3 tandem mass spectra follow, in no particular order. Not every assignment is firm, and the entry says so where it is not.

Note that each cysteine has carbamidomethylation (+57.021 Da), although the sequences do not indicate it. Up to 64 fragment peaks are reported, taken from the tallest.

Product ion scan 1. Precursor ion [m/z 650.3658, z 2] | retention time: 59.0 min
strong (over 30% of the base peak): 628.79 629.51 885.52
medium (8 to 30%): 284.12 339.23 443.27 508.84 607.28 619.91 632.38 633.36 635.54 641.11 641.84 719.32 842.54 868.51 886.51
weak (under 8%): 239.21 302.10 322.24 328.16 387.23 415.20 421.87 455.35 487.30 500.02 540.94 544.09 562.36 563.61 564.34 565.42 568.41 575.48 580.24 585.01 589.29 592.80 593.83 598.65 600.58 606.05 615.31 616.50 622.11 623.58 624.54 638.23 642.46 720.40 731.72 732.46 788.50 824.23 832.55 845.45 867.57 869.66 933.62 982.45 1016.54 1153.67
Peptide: IGIMPGYIHK(+43.01)K
Reliability: 90%
Formula: C60H98N16O14S
Neutral mass: 1298.717 Da
Ion assignments: b3+ (284.12), a4+ (387.23), b4+ (415.20), y7++ (443.27), y3+ (455.35), y8++ (508.84), y4+ (568.41), p-H2O++ (641.11), b7+ (732.46), y6+ (788.50), b8+ (845.45), y7-NH3+ (868.51), y7-NH3+ isotope (869.66), y7+ (885.52), y7+ isotope (886.51), b9+ (982.45), y8+ (1016.54), b10+ (1153.67)

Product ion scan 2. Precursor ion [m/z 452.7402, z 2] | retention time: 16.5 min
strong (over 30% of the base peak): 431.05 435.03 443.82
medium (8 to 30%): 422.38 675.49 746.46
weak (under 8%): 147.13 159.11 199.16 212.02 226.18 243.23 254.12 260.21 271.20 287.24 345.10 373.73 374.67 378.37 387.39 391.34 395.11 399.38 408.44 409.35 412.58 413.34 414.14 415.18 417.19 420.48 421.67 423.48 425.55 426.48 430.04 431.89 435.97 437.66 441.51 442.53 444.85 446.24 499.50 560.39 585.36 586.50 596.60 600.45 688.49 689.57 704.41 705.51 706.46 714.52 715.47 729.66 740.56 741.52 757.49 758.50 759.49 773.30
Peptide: GTADEK(+43.01)IK
Reliability: 90%
Formula: C37H65N11O15
Neutral mass: 903.466 Da
Ion assignments: y1+ (147.13), b2+ (159.11), y2-NH3+ (243.23), y6++ (373.73), y3+ (431.05), y3+ isotope (431.89), p-H2O++ (443.82), y4+ (560.39), y5+ (675.49), b7-NH3+ (741.52), y6+ (746.46), b7+ (758.50), b7+ isotope (759.49)

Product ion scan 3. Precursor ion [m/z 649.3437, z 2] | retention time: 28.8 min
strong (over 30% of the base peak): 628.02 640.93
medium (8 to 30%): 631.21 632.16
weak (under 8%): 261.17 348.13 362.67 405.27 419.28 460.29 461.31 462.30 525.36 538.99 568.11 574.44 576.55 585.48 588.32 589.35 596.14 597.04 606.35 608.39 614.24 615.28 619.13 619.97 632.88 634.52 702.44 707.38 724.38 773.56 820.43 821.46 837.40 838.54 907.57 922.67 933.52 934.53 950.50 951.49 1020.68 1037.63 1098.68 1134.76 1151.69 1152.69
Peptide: (+43.01)-RMGHAGAIISGGK
Reliability: 80%
Neutral mass: 1296.673 Da
Ion assignments: y3+ (261.17), y4+ (348.13), b7++ (362.67), b8++ (419.28), y5+ (461.31), y5+ isotope (462.30), y6+ (574.44), b5+ (596.14), y8+ (702.44), b7+ (724.38), y9+ (773.56), b8-NH3+ (820.43), b8-NH3+ isotope (821.46), b8+ (837.40), b8+ isotope (838.54), b9-NH3+ (933.52), b9-NH3+ isotope (934.53)

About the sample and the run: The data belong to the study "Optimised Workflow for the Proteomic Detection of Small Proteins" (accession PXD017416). The sample is from Bacillus subtilis subsp. subtilis str. 168. Cells sonicated; optional small-protein enrichment on 8.5 nm pore styrene-divinylbenzene resin; TCEP/iodoacetamide; digestion with trypsin, Lys-C or Arg-C (RapiGest in main experiment); C18 tips; nanoLC C18 20 cm; top20 CID on Orbitrap Elite or top10 HCD on Q Exactive. The sample: strain: 168 trp+; material: cells; extract: Lys-C digest; method: LTQ Orbitrap Elite, CID. Proteins were subjected to digestion with trypsin. Precursors were fragmented using CID. Fragment masses are of low resolution, good to about 0.5 m/z.